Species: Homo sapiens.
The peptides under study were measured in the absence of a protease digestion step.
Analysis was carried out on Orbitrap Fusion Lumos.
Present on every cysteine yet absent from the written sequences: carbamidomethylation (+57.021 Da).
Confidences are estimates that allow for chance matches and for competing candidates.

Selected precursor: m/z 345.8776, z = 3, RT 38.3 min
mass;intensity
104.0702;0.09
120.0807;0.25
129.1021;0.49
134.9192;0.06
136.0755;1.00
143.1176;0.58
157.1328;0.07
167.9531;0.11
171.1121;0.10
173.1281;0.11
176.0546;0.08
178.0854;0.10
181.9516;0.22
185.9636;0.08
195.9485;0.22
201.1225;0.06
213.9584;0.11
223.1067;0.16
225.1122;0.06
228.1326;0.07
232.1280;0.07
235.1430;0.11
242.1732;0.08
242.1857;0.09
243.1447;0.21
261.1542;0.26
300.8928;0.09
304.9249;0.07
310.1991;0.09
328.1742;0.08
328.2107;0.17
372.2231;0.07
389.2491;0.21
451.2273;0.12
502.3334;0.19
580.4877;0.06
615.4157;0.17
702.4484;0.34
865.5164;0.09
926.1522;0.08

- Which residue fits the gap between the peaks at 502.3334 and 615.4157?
  It works out to 113.0823, which fits leucine or isoleucine (L/I) (residue mass 113.0841).

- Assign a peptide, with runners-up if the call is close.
  AVYSLIKNK 99%

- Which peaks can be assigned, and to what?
  - 261.1542: y2 +NK
- 389.2491: y3 +K
- 502.3334: y4 +I
- 615.4157: y5 +L
- 702.4484: y6 +S
- 865.5164: y7 +Y
- 171.1121: b2 +AV
- 129.1021: y1-H2O
- 243.1447: y2-H2O
- 372.2231: y3-NH3
- 143.1176: a2
- 173.1281: int(SL-CO)
- 201.1225: int(SL)
- 242.1857: int(IK)
- 136.0755: imm. Y

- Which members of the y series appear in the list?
  y2, y3, y4, y5, y6 and y7.

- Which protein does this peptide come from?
  5'-AMP-activated protein kinase subunit gamma-2 (PRKAG2, Q9UGJ0), residues 373 to 381.